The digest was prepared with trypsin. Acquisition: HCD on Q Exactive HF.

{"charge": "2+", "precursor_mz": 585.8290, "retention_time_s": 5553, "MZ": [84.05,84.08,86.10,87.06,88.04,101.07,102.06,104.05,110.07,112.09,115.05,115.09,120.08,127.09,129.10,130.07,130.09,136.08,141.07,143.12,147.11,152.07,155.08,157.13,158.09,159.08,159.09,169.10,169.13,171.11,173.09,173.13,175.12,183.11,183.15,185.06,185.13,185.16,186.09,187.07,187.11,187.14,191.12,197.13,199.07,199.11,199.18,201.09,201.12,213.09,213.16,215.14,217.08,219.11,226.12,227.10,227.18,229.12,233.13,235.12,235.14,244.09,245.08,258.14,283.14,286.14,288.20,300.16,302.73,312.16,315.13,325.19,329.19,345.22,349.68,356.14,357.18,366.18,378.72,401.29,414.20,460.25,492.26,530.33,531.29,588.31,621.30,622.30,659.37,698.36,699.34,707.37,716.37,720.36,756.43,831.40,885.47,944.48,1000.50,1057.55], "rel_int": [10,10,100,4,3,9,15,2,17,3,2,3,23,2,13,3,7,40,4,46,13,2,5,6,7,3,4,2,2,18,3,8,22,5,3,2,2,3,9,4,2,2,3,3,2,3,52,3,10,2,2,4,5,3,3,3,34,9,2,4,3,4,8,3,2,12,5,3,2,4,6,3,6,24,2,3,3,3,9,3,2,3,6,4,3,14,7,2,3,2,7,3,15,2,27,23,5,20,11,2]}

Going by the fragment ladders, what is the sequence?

In neutral form, the 2+ precursor at m/z 585.8290 has a mass of 1169.643 Da.

Take water plus a proton (19.018) as the start and read the y series from the C-terminus:
y1 175.12: +156.10 = R
y2 288.20: +113.08 = L/I
y3 345.22: +57.02 = G
y4 460.25: +115.03 = D
y5 531.29: +71.04 = A
y6 588.31: +57.02 = G
y7 716.37: +128.06 = Q
y8 831.40: +115.03 = D
y9 944.48: +113.08 = L/I
y10 1057.55: +113.07 = L/I
MH+ - last y ion: 113.10 = L/I

This spectrum was matched to LLIDQGADGLR, which has a computed mass of 1169.640 Da. The masses do not tell L from I, so that choice is not read from the ladders.

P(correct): 0.99
Explained peaks: y(1) at 175.12, y(2) at 288.20, y(3) at 345.22, y(4) at 460.25, y(5) at 531.29, y(6) at 588.31, y(7) at 716.37, y(8) at 831.40, y(9) at 944.48, y(10) at 1057.55, b(2) at 227.18, y(1)-NH3 at 158.09, y(7)-H2O at 698.36, y(7)-NH3 at 699.34, y(7)-H2O++ at 349.68, a(2) at 199.18, GAD internal at 244.09, DGL internal at 286.14, IDQ internal at 357.18, IDQG internal at 414.20, Q-NH3 immonium at 84.05, L/I immonium at 86.10, D immonium at 88.04, Q immonium at 101.07, R-NH3 immonium at 112.09